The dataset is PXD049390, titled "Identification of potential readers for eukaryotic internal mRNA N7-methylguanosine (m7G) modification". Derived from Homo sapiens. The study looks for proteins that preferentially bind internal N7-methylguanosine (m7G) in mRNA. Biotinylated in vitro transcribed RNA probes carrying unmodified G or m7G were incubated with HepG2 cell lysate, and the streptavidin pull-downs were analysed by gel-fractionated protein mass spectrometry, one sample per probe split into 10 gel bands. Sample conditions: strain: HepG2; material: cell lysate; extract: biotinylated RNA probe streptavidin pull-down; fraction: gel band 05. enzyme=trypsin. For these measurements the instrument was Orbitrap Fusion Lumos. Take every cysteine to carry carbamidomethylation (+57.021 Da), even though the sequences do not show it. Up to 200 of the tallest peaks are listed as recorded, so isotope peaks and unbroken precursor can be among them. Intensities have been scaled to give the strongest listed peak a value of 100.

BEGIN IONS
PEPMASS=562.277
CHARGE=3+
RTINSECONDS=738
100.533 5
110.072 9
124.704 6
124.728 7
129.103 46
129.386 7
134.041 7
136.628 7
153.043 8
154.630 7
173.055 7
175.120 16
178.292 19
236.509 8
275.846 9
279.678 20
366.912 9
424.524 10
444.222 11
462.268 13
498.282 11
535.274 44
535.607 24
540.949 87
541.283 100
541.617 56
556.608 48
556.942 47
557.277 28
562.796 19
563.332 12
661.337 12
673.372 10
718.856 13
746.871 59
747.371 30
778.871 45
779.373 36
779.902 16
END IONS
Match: KGNM(ox)DEAHIDQVRR - strong
Mods: oxidation on M4 | Formula: C67H113N25O24S | Theoretical neutral mass: 1683.8111 Da | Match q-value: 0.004 | From protein: Lysine-rich nucleolar protein 1 (KNOP1, Q1ED39) | Taxon: Homo sapiens | Observed mass: 1683.809 Da
Peak labels: 175.120 y1 +R | 279.678 y4²⁺ +QVR | 673.372 y5 +D | 462.268 y7²⁺ +HI | 778.871 y13²⁺ | 746.871 y13-CH4SO²⁺ | 540.949 parent-CH4SO³⁺ | 556.608 parent-NH3³⁺ | 110.072 imm H | 541.283 parent-CH4SO³⁺+i | 541.617 parent-CH4SO³⁺+2i | 556.942 parent-NH3³⁺+i | 557.277 parent-NH3³⁺+2i | 747.371 y13-CH4SO²⁺+i | 779.373 y13²⁺+i